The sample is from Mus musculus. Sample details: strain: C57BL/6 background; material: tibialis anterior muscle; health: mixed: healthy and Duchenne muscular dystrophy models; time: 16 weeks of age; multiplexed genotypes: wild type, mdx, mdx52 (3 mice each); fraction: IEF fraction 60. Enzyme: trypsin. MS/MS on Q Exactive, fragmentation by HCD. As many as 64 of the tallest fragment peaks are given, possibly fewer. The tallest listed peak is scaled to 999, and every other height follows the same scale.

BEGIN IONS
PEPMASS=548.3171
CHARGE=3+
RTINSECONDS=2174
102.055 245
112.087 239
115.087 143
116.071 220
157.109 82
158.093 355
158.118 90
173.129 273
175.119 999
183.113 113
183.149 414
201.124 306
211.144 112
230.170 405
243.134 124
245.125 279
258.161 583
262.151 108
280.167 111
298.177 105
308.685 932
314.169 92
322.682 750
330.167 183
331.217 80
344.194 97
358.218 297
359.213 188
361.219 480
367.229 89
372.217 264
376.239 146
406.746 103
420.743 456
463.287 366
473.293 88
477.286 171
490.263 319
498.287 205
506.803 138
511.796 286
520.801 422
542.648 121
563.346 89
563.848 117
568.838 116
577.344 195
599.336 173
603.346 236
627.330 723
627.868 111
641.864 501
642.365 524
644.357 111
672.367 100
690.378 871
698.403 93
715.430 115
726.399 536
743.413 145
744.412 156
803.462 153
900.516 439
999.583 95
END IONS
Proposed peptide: (+229.16)-EREVPISLEVSR
Confidence: very high
Alternative assignments: none in contention
Molecular formula: C68[13C]4H124N19[15N]O23
Calculated monoisotopic mass: 1641.9253 Da
Mass error: +2.6 ppm
Matched intensity: 78%
Cleavages seen: 11 of 11
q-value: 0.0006
Protein match: Synemin (Synm, Q70IV5)
Location: 575-586
Species: Mus musculus
Precursor neutral mass: 1641.929 Da
Order taken from the database: none
Interpreted peaks:
imm(E) 102.055
imm(R-17) 112.087
y1-18 157.109
y1-17 158.093
int IS-28 173.129
y1 175.119
int IS-18 183.113
int PI-28 183.149
int IS 201.124
int PI 211.144
tag ion 230.170
int LE 243.134
y2-17 245.125
b2^2 258.161
y2 262.151
int PIS-18 280.167
int PIS 298.177
b3-17^2 314.169
b3^2 322.682
int SLE 330.167
a1 331.217
y3-17 344.194
b1 359.213
y3 361.219
b4^2 372.217
b5^2 420.743
b6^2 477.286
y4 490.263
b2-17 498.287
b7-18^2 511.796
b7^2 520.801
b8^2 577.344
y5 603.346
b3-17 627.330
b9^2 641.864
b9^2 M+1 642.365
b3 644.357
y6-18 672.367
y6 690.378
b4-17 726.399
y7 803.462
y8 900.516
y9 999.583